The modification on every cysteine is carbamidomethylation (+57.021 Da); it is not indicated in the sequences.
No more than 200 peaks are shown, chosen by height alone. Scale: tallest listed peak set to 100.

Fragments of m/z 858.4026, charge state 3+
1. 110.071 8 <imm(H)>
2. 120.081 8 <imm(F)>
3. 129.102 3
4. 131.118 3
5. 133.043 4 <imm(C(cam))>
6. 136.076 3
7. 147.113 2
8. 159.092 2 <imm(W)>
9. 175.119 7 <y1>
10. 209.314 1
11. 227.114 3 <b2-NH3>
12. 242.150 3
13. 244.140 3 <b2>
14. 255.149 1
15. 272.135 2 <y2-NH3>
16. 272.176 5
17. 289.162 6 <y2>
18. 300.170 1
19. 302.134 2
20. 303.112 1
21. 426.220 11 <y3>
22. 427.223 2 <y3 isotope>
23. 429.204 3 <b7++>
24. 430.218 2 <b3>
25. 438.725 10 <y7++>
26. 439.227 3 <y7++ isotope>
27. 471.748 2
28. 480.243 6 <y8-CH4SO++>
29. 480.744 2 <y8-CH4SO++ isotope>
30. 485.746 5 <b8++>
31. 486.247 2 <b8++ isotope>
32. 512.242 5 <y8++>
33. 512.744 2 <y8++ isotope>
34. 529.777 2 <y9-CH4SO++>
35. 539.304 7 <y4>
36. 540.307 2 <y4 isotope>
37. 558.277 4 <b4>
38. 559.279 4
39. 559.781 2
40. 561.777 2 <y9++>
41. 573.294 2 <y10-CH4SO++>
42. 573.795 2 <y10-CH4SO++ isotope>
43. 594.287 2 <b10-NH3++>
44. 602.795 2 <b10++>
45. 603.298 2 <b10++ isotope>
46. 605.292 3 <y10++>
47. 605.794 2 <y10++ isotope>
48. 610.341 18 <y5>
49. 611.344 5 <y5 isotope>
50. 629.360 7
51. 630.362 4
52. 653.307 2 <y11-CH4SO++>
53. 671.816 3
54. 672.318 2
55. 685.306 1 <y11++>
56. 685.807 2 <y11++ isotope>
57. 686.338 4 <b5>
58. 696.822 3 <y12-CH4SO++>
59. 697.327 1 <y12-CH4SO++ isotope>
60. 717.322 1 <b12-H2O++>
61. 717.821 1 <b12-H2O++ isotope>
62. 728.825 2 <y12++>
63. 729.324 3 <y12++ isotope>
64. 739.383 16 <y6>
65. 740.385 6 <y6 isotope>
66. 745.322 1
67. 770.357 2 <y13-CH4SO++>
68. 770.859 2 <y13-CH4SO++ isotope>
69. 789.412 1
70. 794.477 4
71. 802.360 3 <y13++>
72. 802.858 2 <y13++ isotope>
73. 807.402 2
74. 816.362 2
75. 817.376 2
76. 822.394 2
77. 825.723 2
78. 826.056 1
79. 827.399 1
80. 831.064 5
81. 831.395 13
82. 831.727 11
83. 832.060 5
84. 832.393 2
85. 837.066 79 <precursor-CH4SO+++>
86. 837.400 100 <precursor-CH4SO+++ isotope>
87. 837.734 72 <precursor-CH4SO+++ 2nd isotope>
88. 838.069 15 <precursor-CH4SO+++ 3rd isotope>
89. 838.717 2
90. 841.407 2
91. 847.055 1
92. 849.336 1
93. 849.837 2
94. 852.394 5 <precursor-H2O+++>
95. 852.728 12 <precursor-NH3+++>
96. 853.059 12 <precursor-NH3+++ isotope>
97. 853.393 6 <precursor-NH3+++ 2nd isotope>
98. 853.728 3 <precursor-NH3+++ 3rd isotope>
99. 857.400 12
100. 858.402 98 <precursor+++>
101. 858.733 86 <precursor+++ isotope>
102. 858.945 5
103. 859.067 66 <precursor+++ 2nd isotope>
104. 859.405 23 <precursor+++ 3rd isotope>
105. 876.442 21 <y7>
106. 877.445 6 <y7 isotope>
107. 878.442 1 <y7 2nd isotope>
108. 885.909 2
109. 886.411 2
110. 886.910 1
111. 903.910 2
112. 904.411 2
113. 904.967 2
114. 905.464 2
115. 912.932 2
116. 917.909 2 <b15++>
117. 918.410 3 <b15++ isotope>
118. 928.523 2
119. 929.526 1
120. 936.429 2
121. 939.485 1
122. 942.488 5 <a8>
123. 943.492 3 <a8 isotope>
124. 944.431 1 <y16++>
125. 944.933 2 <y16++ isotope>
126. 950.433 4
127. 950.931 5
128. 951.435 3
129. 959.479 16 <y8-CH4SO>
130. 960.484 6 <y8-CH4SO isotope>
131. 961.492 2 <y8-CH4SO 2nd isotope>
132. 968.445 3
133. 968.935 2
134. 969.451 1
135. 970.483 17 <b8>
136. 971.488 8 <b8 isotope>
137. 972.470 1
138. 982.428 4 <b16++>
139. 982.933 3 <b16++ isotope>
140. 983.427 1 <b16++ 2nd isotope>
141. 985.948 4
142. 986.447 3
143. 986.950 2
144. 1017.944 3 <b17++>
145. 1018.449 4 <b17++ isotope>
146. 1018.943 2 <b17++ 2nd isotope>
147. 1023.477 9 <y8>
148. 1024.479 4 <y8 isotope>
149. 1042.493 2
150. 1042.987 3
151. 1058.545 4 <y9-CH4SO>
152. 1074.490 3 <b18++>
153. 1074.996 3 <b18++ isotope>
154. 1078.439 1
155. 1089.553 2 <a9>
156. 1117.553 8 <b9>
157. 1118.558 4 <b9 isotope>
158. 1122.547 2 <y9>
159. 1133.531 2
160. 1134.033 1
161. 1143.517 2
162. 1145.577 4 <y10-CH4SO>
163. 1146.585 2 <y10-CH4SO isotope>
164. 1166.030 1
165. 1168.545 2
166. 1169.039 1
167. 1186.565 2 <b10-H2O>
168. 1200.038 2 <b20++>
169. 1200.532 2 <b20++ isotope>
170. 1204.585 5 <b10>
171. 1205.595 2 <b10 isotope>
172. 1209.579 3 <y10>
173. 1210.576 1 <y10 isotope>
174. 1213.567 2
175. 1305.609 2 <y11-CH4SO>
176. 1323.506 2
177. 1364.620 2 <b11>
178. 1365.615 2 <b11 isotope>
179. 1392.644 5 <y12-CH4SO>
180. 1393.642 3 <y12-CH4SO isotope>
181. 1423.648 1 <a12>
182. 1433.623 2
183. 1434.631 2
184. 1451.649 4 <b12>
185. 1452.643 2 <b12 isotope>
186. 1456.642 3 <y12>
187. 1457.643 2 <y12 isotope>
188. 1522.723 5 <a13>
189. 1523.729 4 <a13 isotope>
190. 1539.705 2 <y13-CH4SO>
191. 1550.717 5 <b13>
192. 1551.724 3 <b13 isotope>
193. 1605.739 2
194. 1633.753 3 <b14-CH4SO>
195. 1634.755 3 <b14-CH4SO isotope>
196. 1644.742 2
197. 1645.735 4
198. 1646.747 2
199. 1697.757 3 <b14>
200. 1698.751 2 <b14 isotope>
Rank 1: SRWQQGNIFSCSVM[Oxidation]HEALHNR
Estimated confidence: 99%
Modified residues: oxidation on M14
Formula: C108H165N37O33S2
Precursor mass error: +1.9 ppm
From protein: Immunoglobulin heavy constant gamma 3 (IGHG3, P01860)
Precursor neutral mass: 2572.186 Da
Order taken from the database: S1-R2, G6-N7

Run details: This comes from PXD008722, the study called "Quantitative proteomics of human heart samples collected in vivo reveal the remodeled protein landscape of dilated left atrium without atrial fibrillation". The biological source of the sample is Homo sapiens. The sample: material: right atrium biopsy; clinical group: mitral valve regurgitation; fraction: 5. Enzyme used for proteolysis: trypsin. Peptides were fragmented with HCD and the spectra were recorded on Q Exactive.